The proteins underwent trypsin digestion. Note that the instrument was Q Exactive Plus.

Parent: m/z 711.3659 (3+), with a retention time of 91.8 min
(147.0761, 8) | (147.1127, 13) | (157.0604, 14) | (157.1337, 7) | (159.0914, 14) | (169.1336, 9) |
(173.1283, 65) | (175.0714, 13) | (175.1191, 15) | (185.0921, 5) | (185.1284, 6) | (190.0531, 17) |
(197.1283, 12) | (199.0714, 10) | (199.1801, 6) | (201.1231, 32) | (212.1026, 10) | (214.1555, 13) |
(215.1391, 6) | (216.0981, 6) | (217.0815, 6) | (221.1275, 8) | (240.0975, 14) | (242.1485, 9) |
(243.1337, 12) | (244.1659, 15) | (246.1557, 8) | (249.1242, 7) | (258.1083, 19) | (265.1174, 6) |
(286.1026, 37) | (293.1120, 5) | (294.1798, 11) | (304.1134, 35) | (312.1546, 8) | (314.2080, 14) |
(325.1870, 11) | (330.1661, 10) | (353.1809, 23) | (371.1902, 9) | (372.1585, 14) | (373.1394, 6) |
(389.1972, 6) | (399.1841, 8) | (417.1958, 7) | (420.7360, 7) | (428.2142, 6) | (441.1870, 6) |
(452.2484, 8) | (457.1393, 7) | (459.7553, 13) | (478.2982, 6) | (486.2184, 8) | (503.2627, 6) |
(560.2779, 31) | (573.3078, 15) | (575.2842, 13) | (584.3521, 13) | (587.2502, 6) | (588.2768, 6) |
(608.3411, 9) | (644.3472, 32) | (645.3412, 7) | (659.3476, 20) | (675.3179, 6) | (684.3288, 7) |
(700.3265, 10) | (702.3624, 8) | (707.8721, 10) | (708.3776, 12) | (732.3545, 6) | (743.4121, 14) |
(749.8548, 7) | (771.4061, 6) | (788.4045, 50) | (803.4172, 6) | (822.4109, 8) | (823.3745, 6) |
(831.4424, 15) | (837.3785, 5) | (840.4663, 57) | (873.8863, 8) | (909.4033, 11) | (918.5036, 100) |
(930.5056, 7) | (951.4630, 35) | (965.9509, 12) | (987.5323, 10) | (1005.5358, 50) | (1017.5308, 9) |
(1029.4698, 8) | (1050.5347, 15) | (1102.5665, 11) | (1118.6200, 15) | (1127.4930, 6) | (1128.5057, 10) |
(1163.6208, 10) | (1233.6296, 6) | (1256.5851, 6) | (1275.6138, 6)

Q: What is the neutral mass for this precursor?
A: 2131.076 Da; that is (m/z − 1.00728) times 3.

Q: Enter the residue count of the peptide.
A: Peptide length = 19 residues.

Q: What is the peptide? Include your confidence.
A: QLM[Oxidation]SELPSKDFPVAGNNIR (0.99)

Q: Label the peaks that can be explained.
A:
175.1191: y1
214.1555: a2
242.1485: b2
325.1870: b3-64
372.1585: b3-17
420.7360: y8^2
573.3078: y5
587.2502: b5-18
644.3472: y6
659.3476: y12^2
700.3265: b6-18
707.8721: y13^2
708.3776: y13^2 iso1
743.4121: y7
840.4663: y8
987.5323: y9
1102.5665: y10
Further peaks fit a co-eluting peptide: SSELSPNASAFLAK (2+), giving y1 147.1127, b2 175.0714, b3 304.1134, b4 417.1958, y4 478.2982, y9 918.5036, y10 1005.5358, y11 1118.6200, b13 1275.6138